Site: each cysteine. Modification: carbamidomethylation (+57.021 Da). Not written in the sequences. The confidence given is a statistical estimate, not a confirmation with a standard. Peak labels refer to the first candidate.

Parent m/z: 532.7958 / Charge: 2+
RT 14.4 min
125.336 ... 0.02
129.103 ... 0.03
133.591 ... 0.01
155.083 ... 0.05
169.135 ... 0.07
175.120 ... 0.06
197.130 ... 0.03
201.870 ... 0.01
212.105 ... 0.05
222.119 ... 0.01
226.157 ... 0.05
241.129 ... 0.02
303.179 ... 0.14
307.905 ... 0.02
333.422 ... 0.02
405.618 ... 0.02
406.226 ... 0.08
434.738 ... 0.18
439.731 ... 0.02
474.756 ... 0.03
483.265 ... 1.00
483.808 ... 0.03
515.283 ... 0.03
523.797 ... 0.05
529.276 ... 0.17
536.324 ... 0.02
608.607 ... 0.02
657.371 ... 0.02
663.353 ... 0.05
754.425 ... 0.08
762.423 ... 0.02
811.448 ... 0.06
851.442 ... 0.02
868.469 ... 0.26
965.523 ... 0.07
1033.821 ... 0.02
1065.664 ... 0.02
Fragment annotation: 483.27 [y9^2], 868.47 [y8], 434.74 [y8^2], 529.28 [y4], 303.18 [y2], 406.23 [y7^2], 754.43 [y6], 965.52 [y9], 169.14 [a2], 811.45 [y7], 175.12 [y1], 523.80 [precursor-18^2], 212.11 [int PGG], 226.16 [a3], 155.08 [int PG], 197.13 [b2], 474.76 [y9-17^2], 762.42 [b8], 657.37 [y5], 851.44 [y8-17], 536.32 [b6]
Best hit: VPGGPKPEQR
Estimated confidence: 99%
Runners-up: -
Molecular formula: C46H77N15O14
Error: -0.4 ppm
Matched intensity: 88%
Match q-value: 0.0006
Source protein: Eukaryotic translation initiation factor 3 subunit L (LOC113496841, A0A7E5VUJ5)
Protein positions: 115-124
Protein's organism: Trichoplusia ni
Observed mass: 1063.577 Da
Order not shown by the fragments: P7-E8

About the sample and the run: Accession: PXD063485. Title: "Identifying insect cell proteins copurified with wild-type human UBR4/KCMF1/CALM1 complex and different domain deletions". The sample is from Trichoplusia ni. Recorded for this sample: strain: High Five cells; material: purified recombinant human UBR4/KCMF1/CALM1 complex with copurified insect proteins; extract: HisTrap affinity and size-exclusion purification. Protease used: trypsin. Mass spectrometer: Orbitrap Exploris 480. Fragmentation method: HCD.